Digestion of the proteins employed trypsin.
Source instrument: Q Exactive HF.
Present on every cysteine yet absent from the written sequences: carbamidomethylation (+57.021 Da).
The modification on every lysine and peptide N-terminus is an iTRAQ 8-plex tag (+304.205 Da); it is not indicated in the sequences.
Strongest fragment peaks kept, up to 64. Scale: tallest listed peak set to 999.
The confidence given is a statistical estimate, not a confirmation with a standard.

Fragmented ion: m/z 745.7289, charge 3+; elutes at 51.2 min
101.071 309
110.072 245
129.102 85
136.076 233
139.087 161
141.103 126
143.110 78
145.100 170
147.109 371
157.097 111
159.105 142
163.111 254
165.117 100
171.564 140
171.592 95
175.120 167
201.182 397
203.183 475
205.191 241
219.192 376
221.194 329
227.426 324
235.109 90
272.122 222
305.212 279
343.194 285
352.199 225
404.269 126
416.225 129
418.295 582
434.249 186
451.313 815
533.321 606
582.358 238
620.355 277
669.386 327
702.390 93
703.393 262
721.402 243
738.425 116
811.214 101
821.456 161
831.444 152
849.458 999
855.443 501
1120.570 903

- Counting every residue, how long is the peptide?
  Length: 15 residues.

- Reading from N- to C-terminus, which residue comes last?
  K = lysine.

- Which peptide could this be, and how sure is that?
  LDSTQVGDFLGESMK, 0.99

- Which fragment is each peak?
  101.071 = Imm-Q, 129.102 = int. VG-CO, 157.097 = int. VG, 272.122 = int. VGD, 305.212 = intact tag, 418.295 = b(1), 451.313 = y(1), 533.321 = b(2), 582.358 = y(2), 620.355 = b(3), 669.386 = y(3), 703.393 = b(4)-H2O, 721.402 = b(4), 831.444 = b(5)-H2O, 849.458 = b(5), 855.443 = y(5), 1120.570 = b(8)

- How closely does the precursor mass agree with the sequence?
  From the calculated m/z, 745.7311, an error of -2.9 ppm follows.

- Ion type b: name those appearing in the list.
  b1, b2, b3, b4, b5 and b8.

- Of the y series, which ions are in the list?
  y1, y2, y3 and y5.

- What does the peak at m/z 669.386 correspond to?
  mz=669.386; ion=y(3); description=the last 3 residues (SMK), charge 1+